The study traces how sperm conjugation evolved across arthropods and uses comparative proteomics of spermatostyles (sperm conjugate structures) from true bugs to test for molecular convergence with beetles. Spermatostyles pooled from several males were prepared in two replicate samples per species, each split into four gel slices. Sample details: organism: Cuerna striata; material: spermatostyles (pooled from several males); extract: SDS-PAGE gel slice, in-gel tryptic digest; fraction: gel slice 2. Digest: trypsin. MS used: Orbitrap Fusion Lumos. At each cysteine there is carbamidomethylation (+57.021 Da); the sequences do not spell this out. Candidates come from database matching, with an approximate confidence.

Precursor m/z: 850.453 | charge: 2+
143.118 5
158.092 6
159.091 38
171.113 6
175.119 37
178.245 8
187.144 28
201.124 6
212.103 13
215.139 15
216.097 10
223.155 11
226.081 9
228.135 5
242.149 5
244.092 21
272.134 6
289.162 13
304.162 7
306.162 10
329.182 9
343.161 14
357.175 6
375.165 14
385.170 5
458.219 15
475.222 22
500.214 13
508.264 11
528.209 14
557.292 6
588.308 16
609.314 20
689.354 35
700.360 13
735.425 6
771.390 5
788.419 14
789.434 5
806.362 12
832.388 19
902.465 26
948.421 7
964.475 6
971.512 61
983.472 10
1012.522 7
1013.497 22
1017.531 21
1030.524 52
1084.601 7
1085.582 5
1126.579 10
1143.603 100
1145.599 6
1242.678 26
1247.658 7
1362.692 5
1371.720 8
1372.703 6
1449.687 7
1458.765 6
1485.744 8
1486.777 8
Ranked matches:
1. TLNEVLQNVTLGENR [0.99]
Modified residues: none
Monoisotopic mass: 1698.8901 Da
Bond coverage: 12 of 14
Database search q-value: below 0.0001
Neutral mass: 1698.891 Da
Residues the ladder does not order: T1-L2, G12-E13
Fragment matches:
- y10, 1143.603
- y9, 1030.524
- y1, 175.119
- y6, 689.354
- a2, 187.144
- y11, 1242.678
- y8, 902.465
- y4, 475.222
- y9-NH3, 1013.497
- int NE, 244.092
- y5, 588.308
- b4, 458.219
- b2, 215.139
- y7, 788.419
- int NEV, 343.161
- y2, 289.162
- y10-NH3, 1126.579
- int NE-CO, 216.097
- int NE-H2O, 226.081
- b3, 329.182
- y12, 1371.720
- y13, 1485.744
- y9-H2O, 1012.522
- b5, 557.292
- int LG, 171.113
- int VT, 201.124
- y1-NH3, 158.092
- y2-NH3, 272.134
- int LNE, 357.175
- int LQ, 242.149
- int LG-CO, 143.118
- y7-NH3, 771.390
- int LN, 228.135